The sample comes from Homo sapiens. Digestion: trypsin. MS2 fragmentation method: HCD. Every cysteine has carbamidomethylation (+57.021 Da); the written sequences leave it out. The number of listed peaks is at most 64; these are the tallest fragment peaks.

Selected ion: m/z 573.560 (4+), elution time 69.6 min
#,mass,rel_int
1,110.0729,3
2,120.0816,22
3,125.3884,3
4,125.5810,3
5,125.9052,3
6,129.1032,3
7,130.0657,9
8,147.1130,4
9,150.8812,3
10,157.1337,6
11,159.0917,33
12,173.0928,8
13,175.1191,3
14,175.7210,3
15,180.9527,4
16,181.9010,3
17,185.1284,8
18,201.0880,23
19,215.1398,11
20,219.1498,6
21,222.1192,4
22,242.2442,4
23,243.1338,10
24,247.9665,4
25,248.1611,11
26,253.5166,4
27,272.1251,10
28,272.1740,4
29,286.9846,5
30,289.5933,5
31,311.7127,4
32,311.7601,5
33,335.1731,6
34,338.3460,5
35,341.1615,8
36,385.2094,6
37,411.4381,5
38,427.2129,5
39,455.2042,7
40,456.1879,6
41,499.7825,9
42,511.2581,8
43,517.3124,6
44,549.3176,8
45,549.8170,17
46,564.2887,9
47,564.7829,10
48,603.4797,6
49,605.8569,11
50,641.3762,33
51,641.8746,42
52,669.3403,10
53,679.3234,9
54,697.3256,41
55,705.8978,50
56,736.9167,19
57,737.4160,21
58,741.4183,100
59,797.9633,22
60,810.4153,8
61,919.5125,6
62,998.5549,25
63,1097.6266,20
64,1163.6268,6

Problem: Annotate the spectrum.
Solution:
| m/z | ion |
|---|---|
| 147.1130 | y1+ |
| 248.1611 | y2+ |
| 998.5549 | y8+ |
| 499.7825 | y8++ |
| 1097.6266 | y9+ |
| 549.3176 | y9++ |
| 605.8569 | y10++ |
| 641.3762 | y11++ |
| 705.8978 | y12++ |
| 741.4183 | y13++ |
| 797.9633 | y14++ |
| 919.5125 | y16++ |
| 243.1338 | b2+ |
| 511.2581 | b6+ |
| 697.3256 | b7+ |
| 810.4153 | b8+ |
| 129.1032 | y1-H2O+ |
| 679.3234 | b7-H2O+ |
| 215.1398 | a2+ |
| 669.3403 | a7+ |
| 157.1337 | int LA-CO |
| 173.0928 | int AE-CO |
| 185.1284 | int LA |
| 201.0880 | int AE |
| 272.1251 | int AEA |
| 341.1615 | int PGW |
| 385.2094 | int LAEA |
| 110.0729 | Imm-H |
| 159.0917 | Imm-W |
| 641.8746 | y11++ 13C |

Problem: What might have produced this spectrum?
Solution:
#1 LEGGPGWLAEAIVTWRGHLTK (fairly confident, 90%)

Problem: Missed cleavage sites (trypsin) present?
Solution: 1; cleavage was missed after R16.

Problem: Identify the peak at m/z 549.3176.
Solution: Peak at m/z 549.3176, assigned y9++: the last 9 residues (VTWRGHLTK), charge 2+.

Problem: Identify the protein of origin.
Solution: Decapping and exoribonuclease protein (DXO, O77932), residues 117 to 137.

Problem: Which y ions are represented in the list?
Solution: y1, y2, y8, y9, y10, y11, y12, y13, y14 and y16.